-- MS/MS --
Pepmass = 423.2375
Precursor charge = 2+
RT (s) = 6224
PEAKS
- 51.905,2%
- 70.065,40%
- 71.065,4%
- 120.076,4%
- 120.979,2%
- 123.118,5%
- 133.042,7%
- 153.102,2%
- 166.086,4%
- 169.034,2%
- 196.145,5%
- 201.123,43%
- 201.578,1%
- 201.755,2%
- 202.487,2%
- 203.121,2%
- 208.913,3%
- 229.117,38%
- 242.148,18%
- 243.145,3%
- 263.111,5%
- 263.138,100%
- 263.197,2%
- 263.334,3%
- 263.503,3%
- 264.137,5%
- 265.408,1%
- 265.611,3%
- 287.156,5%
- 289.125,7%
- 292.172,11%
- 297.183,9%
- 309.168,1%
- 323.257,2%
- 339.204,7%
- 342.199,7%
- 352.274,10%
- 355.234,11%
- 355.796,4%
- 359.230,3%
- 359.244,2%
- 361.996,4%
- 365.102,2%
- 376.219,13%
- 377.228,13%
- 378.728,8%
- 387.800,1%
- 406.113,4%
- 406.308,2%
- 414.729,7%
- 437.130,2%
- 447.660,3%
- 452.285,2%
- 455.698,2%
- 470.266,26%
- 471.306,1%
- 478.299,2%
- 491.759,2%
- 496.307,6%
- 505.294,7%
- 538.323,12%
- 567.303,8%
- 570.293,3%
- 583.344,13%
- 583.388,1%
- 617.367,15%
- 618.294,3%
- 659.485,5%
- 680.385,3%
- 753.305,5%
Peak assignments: y_1+ 166.086, y_2+ 263.138, y_3+ 376.219, y_5+ 617.367, b_2+ 229.117, b_3+ 342.199, b_4+ 470.266, b_5+ 583.344, b_6+ 680.385, a_2+ 201.123, p-NH3++ 414.729, int(LQ) 242.148, int(QLP) 339.204, int(ILQ) 355.234, int(LQLP) 452.285, imm(P) 70.065
Sequence: DILQLPF
Estimated probability: 85%
Modifications: none
Molecular formula: C41H64N8O11
Calculated monoisotopic mass: 844.4695 Da
Error: -10.6 ppm
Matched intensity: 61%
Bonds covered: 5 of 6
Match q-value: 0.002
Taxon: Haloferax mediterranei
Specificity: one end was not made by the enzyme
Order not fixed by the main ion series: D1-I2

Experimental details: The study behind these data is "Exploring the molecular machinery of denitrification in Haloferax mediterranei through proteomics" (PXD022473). In terms of species, the sample is from Haloferax mediterranei ATCC 33500. Experimental condition: strain: R-4 (ATCC 33500); material: membrane fraction (detergent micelles); genotype: wild type; treatment: anaerobic with 50 mM nitrate (denitrifying); time: 6 days anaerobic incubation; medium: 20% salt water with 0.5% yeast extract; extract: Triton X-100 solubilised membrane proteins; method: reversed-phase peptide LC, positive ESI QTOF, Auto MS/MS. Digestion enzyme: trypsin. Ions fragmented via CID.